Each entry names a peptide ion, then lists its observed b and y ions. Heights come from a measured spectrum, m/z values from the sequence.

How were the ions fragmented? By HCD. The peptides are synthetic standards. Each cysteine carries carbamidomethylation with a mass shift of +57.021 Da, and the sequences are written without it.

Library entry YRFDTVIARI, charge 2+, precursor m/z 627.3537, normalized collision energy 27
132.1019, int 3 y1
288.2030, int 3 y2
320.1717, int 18 b2
359.2401, int 8 y3
545.8220, int 9 y9^2+
561.8063, int 69 b9^2+
582.2671, int 94 b4
672.4403, int 100 y6
683.3148, int 5 b5
782.3832, int 27 b6
787.4672, int 22 y7
895.4672, int 30 b7
934.5356, int 59 y8
966.5043, int 20 b8

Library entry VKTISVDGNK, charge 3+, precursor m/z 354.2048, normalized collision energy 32
147.1128, int 31 y1
217.1057, int 2 y4^2+
228.1707, int 14 b2
261.1557, int 19 y2
318.1772, int 62 y3
329.2183, int 9 b3
433.2041, int 100 y4
442.3024, int 2 b4
529.3344, int 8 b5
532.2725, int 15 y5
619.3046, int 11 y6
732.3887, int 3 y7
833.4363, int 4 y8

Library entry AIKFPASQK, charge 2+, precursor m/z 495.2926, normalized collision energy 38
147.1128, int 12 y1
185.1284, int 6 b2
265.6503, int 3 y5^2+
275.1714, int 6 y2
313.2234, int 2 b3
362.2034, int 29 y3
403.2320, int 2 y7^2+
433.2405, int 10 y4
460.2918, int 16 b4
530.2933, int 100 y5
677.3617, int 38 y6
805.4567, int 18 y7

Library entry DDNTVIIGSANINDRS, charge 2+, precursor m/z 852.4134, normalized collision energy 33
231.0612, int 7 b2
262.1510, int 24 y2
345.1041, int 9 b3
377.1779, int 4 y3
446.1518, int 36 b4
491.2209, int 8 y4
545.2202, int 16 b5
604.3049, int 3 y5
658.3043, int 6 b6
718.3478, int 9 y6
789.3849, int 11 y7
876.4170, int 20 y8
915.4418, int 4 b9
933.4385, int 100 y9
1046.5225, int 77 y10
1159.6066, int 81 y11
1258.6750, int 13 y12
1359.7227, int 3 y13

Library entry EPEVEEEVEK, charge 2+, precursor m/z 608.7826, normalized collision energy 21
147.1128, int 11 y1
276.1554, int 13 y2
375.2238, int 9 y3
381.6794, int 2 y6^2+
431.2137, int 2 y7^2+
495.7349, int 13 y8^2+
504.2664, int 15 y4
544.2613, int 6 y9^2+
633.3090, int 44 y5
762.3516, int 100 y6
861.4200, int 21 y7
990.4626, int 12 y8

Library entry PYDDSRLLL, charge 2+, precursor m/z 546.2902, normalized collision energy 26
132.1019, int 14 y1
245.1860, int 14 y2
261.1234, int 26 b2
367.6588, int 3 b6^2+
376.1503, int 11 b3
416.2322, int 2 y7^2+
424.2009, int 12 b7^2+
480.7429, int 37 b8^2+
491.1772, int 9 b4
601.4032, int 21 y5
716.4301, int 18 y6
831.4570, int 100 y7
847.3945, int 7 b7
960.4785, int 8 b8
994.5204, int 74 y8

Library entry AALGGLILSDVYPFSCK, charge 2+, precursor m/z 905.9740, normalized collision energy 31
143.0815, int 3 b2
147.1128, int 3 y1
256.1656, int 5 b3
307.1435, int 11 y2
313.1870, int 2 b4
370.2085, int 27 b5
394.1755, int 19 y3
483.2926, int 35 b6
541.2439, int 4 y4
596.3766, int 16 b7
638.2966, int 100 y5
709.4607, int 3 b8
801.3600, int 25 y6
900.4284, int 10 y7
911.5197, int 2 b10
1015.4553, int 12 y8
1102.4874, int 34 y9
1215.5714, int 37 y10
1328.6555, int 18 y11
1441.7396, int 1 y12
1498.7610, int 2 y13
1555.7825, int 2 y14

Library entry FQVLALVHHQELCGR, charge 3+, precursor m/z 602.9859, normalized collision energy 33
175.1190, int 5 y1
232.1404, int 4 y2
276.1343, int 100 b2
375.2027, int 16 b3
392.1711, int 7 y3
450.2112, int 25 y7^2+
505.2551, int 12 y4
518.7407, int 57 y8^2+
559.3239, int 3 b5
568.2749, int 19 y9^2+
624.8170, int 19 y10^2+
634.2977, int 15 y5
660.3355, int 46 y11^2+
716.8775, int 53 y12^2+
762.3563, int 40 y6
766.4117, int 73 y13^2+
771.4763, int 1 b7
830.4410, int 4 y14^2+
899.4152, int 68 y7
1036.4741, int 53 y8
1135.5425, int 16 y9
1248.6266, int 4 y10
1319.6637, int 3 y11

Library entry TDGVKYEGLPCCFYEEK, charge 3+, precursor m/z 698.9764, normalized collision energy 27
147.1128, int 4 y1
217.0819, int 5 b2
274.1034, int 2 b3
276.1554, int 5 y2
373.1718, int 2 b4
405.1980, int 2 y3
425.7007, int 1 b8^2+
518.1992, int 2 y7^2+
566.7255, int 100 y8^2+
623.2676, int 1 y9^2+
664.3301, int 2 b6
715.3297, int 4 y5
793.3727, int 2 b7
850.3941, int 25 b8
861.8787, int 2 y13^2+
875.3604, int 12 y6
939.9237, int 3 y15^2+
963.4782, int 30 b9
1035.3910, int 11 y7
1132.4438, int 35 y8